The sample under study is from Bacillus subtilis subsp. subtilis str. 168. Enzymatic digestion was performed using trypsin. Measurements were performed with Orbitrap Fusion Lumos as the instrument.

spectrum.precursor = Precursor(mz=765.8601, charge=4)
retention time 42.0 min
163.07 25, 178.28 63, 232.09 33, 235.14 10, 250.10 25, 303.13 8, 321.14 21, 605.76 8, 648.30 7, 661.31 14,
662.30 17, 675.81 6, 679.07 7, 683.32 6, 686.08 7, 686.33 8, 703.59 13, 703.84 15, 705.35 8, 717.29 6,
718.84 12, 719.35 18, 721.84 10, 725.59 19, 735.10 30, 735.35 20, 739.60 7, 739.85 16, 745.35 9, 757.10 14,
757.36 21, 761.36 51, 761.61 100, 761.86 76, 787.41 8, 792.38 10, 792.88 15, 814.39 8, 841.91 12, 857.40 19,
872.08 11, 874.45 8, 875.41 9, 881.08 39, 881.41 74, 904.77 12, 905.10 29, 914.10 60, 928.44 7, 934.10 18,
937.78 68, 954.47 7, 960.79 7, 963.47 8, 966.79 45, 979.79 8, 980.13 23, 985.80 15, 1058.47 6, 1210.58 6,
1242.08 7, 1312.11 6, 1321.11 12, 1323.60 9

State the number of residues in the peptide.
A total of 28 residues.

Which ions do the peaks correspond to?
163.07 is y(2), 250.10 is y(3), 321.14 is y(4), 954.47 is y(18)++, 605.76 is b(11)++, 1323.60 is b(12), 662.30 is b(12)++, 718.84 is b(13)++, 792.38 is b(14)++, 841.91 is b(15)++, 963.47 is b(17)++, 814.39 is b(21)+++, 857.40 is b(22)+++, 1321.11 is b(23)++, 881.08 is b(23)+++, 914.10 is b(24)+++, 937.78 is b(25)+++, 966.79 is b(26)+++, 985.80 is b(27)+++, 232.09 is y(3)-H2O, 303.13 is y(4)-H2O, 1312.11 is b(23)-H2O++, 761.36 is precursor-H2O++++, 761.61 is precursor-NH3++++, 719.35 is b(13)++ iso1, 761.86 is precursor-NH3++++ iso1, 792.88 is b(14)++ iso1, 881.41 is b(23)+++ iso1

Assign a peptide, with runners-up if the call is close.
ASYEGEHHELGILFVKDDREDEAVASGS
Chance of being right: 99%

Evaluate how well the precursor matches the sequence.
m/z calculated: 765.8600. Resulting error: +0.1 ppm.

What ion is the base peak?
It is precursor-NH3++++ at m/z 761.61: the whole peptide after loss of ammonia.

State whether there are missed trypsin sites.
The missed-cleavage count is 2, with no cut after K16 and R19.

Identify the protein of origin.
Cell division topological determinant MinJ (minJ, O34375), residues 370 to 397.